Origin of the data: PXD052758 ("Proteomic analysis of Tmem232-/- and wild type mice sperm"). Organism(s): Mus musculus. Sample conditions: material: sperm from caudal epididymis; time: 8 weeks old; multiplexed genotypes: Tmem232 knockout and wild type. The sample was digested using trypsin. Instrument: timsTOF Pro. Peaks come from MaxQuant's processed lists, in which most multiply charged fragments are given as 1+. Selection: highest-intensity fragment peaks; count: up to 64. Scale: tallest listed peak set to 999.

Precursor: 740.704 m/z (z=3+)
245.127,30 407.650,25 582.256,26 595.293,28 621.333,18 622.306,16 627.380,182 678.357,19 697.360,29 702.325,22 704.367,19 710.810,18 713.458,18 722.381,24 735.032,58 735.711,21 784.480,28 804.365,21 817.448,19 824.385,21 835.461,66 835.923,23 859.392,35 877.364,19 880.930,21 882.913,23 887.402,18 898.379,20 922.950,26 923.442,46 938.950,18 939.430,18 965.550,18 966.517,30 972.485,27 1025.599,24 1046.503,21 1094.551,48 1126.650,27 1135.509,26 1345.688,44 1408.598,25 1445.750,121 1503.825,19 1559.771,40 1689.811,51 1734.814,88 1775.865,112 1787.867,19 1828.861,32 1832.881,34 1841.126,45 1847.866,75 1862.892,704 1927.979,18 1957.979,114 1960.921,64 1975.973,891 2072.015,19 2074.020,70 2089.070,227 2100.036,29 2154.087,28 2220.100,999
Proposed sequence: MLISSEDVLHSWAVPSLGLK and a calcium ion in place of two protons (+37.947 Da), position not fixed by the fragments - fairly high
Peak assignments:
245.127 → b2
582.256 → b10²⁺
713.458 → y7
735.032 → parent-NH3³⁺
784.480 → y8
835.923 → y15-H2O²⁺
922.950 → y17-H2O²⁺
923.442 → y17-NH3²⁺
1559.771 → y14
1775.865 → y16
1862.892 → y17
1957.979 → y18-H2O
1960.921 → b18
1975.973 → y18
2072.015 → y19-NH3
2074.020 → b19
2089.070 → y19
2220.100 → parent